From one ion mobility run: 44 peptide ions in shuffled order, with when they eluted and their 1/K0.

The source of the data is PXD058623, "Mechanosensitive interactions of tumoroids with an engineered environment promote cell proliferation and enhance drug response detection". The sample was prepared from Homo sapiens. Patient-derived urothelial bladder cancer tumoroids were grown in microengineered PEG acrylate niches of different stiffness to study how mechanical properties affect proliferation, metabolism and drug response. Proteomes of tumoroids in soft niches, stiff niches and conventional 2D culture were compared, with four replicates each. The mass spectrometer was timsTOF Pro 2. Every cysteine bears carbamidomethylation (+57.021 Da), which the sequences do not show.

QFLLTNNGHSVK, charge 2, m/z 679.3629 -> 1/K0 0.986, RT 16.8 min
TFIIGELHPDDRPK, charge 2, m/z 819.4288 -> 1/K0 1.072, RT 24.3 min
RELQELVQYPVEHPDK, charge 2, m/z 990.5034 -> 1/K0 1.109, RT 21.6 min
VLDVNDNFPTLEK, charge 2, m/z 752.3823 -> 1/K0 0.994, RT 30.6 min
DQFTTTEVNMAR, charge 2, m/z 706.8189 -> 1/K0 0.947, RT 20.9 min
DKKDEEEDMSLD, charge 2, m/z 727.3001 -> 1/K0 0.951, RT 13.0 min
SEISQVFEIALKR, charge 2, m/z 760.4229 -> 1/K0 1.028, RT 35.9 min
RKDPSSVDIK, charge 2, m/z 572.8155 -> 1/K0 0.849, RT 6.9 min
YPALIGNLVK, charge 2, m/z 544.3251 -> 1/K0 0.838, RT 33.5 min
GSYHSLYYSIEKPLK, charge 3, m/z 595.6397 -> 1/K0 0.834, RT 22.3 min
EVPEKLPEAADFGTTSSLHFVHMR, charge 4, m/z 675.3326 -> 1/K0 0.886, RT 30.2 min
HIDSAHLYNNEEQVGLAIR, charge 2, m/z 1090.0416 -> 1/K0 1.181, RT 23.3 min
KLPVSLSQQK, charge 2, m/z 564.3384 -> 1/K0 0.862, RT 14.5 min
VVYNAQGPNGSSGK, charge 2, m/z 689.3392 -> 1/K0 0.910, RT 9.1 min
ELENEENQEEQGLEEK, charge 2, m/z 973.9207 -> 1/K0 1.063, RT 14.2 min
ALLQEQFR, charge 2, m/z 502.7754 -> 1/K0 0.806, RT 22.2 min
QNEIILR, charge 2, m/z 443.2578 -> 1/K0 0.765, RT 17.6 min
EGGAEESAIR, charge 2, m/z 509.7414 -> 1/K0 0.778, RT 8.5 min
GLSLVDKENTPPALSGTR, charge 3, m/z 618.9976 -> 1/K0 0.822, RT 23.4 min
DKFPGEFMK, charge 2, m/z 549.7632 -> 1/K0 0.836, RT 22.6 min
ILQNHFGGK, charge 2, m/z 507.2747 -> 1/K0 0.804, RT 10.4 min
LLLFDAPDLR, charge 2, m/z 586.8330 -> 1/K0 0.889, RT 38.1 min
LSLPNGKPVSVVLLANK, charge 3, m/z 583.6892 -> 1/K0 0.861, RT 32.6 min
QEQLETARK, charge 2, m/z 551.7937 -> 1/K0 0.818, RT 6.1 min
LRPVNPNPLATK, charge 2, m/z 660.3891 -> 1/K0 0.936, RT 16.3 min
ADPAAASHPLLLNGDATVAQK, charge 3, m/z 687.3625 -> 1/K0 0.939, RT 22.7 min
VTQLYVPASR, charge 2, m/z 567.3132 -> 1/K0 0.852, RT 19.2 min
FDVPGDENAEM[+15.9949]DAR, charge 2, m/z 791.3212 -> 1/K0 0.966, RT 18.8 min
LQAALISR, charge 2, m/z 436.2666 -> 1/K0 0.770, RT 17.9 min
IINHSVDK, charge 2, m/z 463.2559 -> 1/K0 0.777, RT 6.8 min
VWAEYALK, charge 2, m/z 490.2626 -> 1/K0 0.811, RT 25.4 min
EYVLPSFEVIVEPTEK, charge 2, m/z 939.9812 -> 1/K0 1.104, RT 39.2 min
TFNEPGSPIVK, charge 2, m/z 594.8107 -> 1/K0 0.865, RT 19.1 min
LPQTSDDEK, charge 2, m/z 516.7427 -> 1/K0 0.818, RT 7.1 min
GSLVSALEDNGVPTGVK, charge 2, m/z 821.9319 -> 1/K0 1.042, RT 31.9 min
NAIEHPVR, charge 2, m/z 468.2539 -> 1/K0 0.764, RT 6.9 min
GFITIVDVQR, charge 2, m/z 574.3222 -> 1/K0 0.889, RT 32.2 min
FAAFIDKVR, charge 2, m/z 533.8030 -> 1/K0 0.874, RT 22.6 min
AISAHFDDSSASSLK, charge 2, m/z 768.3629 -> 1/K0 1.002, RT 16.8 min
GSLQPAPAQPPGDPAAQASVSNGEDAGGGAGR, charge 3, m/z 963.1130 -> 1/K0 1.083, RT 19.0 min
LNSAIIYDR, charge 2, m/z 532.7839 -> 1/K0 0.836, RT 20.5 min
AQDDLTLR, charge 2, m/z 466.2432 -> 1/K0 0.794, RT 15.3 min
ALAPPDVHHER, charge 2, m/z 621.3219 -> 1/K0 0.884, RT 9.4 min
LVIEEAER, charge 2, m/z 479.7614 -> 1/K0 0.808, RT 16.0 min